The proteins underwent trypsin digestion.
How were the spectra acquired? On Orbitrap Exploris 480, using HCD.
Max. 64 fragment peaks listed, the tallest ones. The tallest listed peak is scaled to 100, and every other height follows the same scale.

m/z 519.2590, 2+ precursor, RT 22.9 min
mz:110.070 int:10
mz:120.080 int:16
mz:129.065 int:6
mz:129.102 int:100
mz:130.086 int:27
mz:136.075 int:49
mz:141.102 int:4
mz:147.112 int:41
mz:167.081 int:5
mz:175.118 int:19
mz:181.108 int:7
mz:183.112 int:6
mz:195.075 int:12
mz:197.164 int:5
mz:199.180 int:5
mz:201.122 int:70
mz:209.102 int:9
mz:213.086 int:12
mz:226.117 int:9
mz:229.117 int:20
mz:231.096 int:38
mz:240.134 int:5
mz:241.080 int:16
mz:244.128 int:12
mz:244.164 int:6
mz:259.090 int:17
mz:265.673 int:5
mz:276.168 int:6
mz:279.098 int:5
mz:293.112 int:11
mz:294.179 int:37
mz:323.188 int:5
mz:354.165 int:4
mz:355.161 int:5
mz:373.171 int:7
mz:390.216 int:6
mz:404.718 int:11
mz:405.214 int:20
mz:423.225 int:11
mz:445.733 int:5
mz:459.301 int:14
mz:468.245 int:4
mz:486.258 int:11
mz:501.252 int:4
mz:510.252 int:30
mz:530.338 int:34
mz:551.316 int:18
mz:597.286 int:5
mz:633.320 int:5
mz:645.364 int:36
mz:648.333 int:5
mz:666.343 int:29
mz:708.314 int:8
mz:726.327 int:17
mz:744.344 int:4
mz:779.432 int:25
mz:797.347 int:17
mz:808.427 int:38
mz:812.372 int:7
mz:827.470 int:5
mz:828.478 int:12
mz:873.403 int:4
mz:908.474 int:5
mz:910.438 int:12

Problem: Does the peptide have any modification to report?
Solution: No, none.

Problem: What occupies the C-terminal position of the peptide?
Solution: Residue: lysine (K).

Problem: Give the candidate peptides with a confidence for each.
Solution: EELDKEFK
Probability correct: 99%
Alternative assignments: n/a

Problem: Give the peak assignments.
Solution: y1 +K at 147.112; y2 +F at 294.179; y3 +E at 423.225; y4 +K at 551.316; y4^2 at 276.168; y5 +D at 666.343; y6 +L at 779.432; y6^2 at 390.216; y7 +E at 908.474; b2 +EE at 259.090; b6 at 744.344; y1-18 at 129.102; y1-17 at 130.086; y3-18 at 405.214; y5-18 at 648.333; y7-18^2 at 445.733; b2-18 at 241.080; b3-18 at 354.165; b5-18 at 597.286; b6-18 at 726.327; b7-18 at 873.403; a2 at 231.096; precursor-18^2 at 510.252; internal DKE-18 at 355.161; internal DKE at 373.171; internal ELDK at 486.258; F immonium at 120.080
Probably mixed in: DLYDAGVKR (2+, m/z 518.77): y1 at 175.118; b2 at 229.117; y4 at 459.301; y5 at 530.338; y6 at 645.364; y7 at 808.427